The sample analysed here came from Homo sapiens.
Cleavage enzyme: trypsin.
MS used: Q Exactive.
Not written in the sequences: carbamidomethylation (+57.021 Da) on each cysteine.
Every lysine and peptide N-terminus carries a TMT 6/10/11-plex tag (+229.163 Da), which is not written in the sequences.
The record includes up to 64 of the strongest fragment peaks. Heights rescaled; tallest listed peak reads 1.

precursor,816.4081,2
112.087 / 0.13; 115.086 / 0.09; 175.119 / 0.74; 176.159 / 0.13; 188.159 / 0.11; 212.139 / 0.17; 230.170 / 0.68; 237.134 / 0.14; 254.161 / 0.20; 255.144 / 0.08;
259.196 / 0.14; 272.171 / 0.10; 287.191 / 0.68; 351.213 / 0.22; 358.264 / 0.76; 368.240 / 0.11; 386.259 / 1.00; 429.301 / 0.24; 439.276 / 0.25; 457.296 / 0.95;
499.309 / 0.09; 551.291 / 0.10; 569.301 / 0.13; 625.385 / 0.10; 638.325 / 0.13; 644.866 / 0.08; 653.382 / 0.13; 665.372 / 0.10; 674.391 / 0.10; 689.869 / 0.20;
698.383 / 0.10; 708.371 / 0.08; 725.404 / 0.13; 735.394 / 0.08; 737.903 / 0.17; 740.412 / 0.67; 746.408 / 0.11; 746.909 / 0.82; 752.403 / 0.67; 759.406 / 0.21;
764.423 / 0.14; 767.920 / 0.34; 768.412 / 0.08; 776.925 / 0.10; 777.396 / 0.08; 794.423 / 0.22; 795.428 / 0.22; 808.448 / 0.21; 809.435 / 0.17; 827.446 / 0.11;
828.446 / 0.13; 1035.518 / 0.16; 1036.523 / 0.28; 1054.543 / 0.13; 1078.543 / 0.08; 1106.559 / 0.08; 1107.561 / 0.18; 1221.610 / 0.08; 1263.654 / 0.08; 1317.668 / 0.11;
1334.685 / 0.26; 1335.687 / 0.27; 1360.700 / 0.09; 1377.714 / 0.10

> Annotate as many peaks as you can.
175.119 = y1 +R, 499.309 = y4 +APR, 725.404 = y6 +PE, 287.191 = b1 +G, 386.259 = b2 +V, 457.296 = b3 +A, 625.385 = b5 +PA, 740.412 = b6 +D, 708.371 = y6-NH3, 794.423 = y7-H3PO4, 809.435 = b7-H3PO4, 1106.559 = b10-H3PO4, 259.196 = a1, 358.264 = a2, 429.301 = a3, 254.161 = int. PR, 551.291 = int. PEAPR, 112.087 = R-NH3 immonium, 230.170 = whole tag, 795.428 = y7-H3PO4 isotope

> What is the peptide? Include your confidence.
GVAPADS[Phospho]PEAPRR (confidence 0.95)

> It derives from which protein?
Ankyrin repeat and IBR domain-containing protein 1 (ANKIB1, Q9P2G1), residues 731 to 743.

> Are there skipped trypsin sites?
Uncut after R12; total 1.